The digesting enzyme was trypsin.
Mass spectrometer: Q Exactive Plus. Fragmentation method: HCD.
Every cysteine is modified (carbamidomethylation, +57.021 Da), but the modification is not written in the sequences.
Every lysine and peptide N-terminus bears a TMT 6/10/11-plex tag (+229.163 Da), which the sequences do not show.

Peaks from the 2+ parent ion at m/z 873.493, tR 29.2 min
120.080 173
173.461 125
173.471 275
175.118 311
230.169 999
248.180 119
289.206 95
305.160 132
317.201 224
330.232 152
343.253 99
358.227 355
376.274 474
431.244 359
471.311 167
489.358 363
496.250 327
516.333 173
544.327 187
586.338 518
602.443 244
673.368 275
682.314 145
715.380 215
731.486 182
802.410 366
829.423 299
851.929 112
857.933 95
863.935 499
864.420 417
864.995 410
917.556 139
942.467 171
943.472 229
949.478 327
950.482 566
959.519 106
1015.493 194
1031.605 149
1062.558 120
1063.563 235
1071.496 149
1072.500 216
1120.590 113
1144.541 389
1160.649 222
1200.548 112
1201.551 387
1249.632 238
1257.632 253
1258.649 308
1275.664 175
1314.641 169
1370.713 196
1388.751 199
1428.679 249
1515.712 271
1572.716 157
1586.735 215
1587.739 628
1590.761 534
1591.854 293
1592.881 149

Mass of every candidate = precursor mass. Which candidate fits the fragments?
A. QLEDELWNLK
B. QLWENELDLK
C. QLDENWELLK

C, peptide QLDENWELLK. Matches (b and y ions) = 10 for A, 8 for B and 18 for C.

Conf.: 0.99
Peak labels:
m/z 376.27: y(1)
m/z 489.36: y(2)
m/z 602.44: y(3)
m/z 731.49: y(4)
m/z 917.56: y(5)
m/z 1031.61: y(6)
m/z 1160.65: y(7)
m/z 1275.66: y(8)
m/z 1388.75: y(9)
m/z 358.23: b(1)
m/z 471.31: b(2)
m/z 586.34: b(3)
m/z 715.38: b(4)
m/z 829.42: b(5)
m/z 1015.49: b(6)
m/z 1144.54: b(7)
m/z 1257.63: b(8)
m/z 1370.71: b(9)
m/z 1258.65: y(8)-17
m/z 330.23: a(1)
m/z 230.17: intact tag
Probably mixed in: SNIEEFIGESSFR, 2+, precursor 872.44. Ions: y(1) 175.12, b(2) 431.24, y(4) 496.25, b(3) 544.33, b(4) 673.37, y(6) 682.31, b(5) 802.41, y(8) 942.47, b(6) 949.48, b(7) 1062.56, y(10) 1200.55